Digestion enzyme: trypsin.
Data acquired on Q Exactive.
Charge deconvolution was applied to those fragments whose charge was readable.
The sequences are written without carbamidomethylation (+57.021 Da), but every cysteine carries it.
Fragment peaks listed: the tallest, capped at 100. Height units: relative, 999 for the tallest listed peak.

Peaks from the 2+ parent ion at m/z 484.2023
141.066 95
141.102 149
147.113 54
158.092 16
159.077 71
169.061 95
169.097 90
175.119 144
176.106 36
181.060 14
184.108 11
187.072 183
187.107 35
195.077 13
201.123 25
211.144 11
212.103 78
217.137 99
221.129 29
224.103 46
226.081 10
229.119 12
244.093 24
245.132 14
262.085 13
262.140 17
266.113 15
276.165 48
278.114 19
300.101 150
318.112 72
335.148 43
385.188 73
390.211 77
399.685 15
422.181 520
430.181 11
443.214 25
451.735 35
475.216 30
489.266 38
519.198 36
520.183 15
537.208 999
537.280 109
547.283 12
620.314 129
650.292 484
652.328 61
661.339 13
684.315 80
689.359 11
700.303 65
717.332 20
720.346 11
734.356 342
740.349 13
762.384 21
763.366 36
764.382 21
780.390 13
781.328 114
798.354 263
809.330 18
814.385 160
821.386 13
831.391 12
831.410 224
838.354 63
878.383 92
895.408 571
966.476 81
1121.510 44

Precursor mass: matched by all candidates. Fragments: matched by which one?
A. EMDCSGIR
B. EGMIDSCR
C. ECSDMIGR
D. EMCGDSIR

Candidate B, EGMIDSCR. Matched b and y ions: 2 for A, 9 for B, 2 for C and 3 for D.

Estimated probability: 99%
Peak labels: y1 at 175.119, y2 at 335.148, y3 at 422.181, y4 at 537.208, y5 at 650.292, y6 at 781.328, y7 at 838.354, b2 at 187.072, b3 at 318.112, y1-NH3 at 158.092, y4-H2O at 519.198, y4-NH3 at 520.183, b2-H2O at 169.061, b3-H2O at 300.101, a2 at 159.077, int(ID-CO) at 201.123, int(MI-CO) at 217.137, int(ID) at 229.119, int(MI) at 245.132